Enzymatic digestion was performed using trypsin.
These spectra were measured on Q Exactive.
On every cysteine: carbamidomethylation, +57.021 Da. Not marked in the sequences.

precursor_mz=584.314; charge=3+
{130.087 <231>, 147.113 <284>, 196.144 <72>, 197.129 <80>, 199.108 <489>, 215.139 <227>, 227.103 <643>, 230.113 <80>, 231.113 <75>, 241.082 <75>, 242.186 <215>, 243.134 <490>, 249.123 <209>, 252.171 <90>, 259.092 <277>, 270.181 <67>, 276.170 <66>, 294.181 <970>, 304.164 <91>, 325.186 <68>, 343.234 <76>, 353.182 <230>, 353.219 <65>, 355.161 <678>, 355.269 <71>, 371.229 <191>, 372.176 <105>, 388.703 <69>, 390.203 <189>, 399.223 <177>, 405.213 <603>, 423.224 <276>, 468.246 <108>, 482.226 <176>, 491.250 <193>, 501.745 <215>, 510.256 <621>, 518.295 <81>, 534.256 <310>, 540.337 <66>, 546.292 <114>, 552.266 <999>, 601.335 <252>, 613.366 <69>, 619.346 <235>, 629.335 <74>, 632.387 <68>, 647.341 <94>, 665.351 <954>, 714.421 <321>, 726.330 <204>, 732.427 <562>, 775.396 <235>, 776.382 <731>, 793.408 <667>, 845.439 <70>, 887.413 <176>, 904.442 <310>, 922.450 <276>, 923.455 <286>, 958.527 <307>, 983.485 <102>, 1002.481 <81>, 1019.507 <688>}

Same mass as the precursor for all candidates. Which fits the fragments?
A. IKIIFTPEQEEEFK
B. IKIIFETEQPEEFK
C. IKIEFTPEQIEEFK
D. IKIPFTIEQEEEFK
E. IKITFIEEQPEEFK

Option C: IKIEFTPEQIEEFK. The b and y ion matches total 6 for A, 6 for B, 13 for C, 6 for D and 6 for E.

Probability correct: 99%
Interpreted peaks: 552.266 is y4; 294.181 is y2; 665.351 is y5; 776.382 is y6-NH3; 1019.507 is y8; 355.161 is int PEQ; 793.408 is y6; 227.103 is int PE; 510.256 is y8(2+); 405.213 is y3-H2O; 732.427 is b6; 243.134 is int IE; 199.108 is int TP; 714.421 is b6-H2O; 904.442 is y7-H2O; 534.256 is y4-H2O; 958.527 is b8; 923.455 is y7+i; 147.113 is y1; 259.092 is int EE; 922.450 is y7; 423.224 is y3; 775.396 is y6-H2O; 130.087 is y1-NH3; 215.139 is int IE-CO; 501.745 is y8-NH3(2+); 242.186 is b2; 249.123 is int FT; 726.330 is int PEQIEE; 491.250 is int IEFT; 371.229 is int KIE; 390.203 is int IEF; 468.246 is int PEQI; 372.176 is int IEE; 647.341 is y5-H2O; 1002.481 is y8-NH3; 518.295 is int KIEF; 231.113 is int FT-H2O; 241.082 is int EE-H2O; 355.269 is b3; 613.366 is b5-H2O; 276.170 is y2-H2O; 353.219 is int KIE-H2O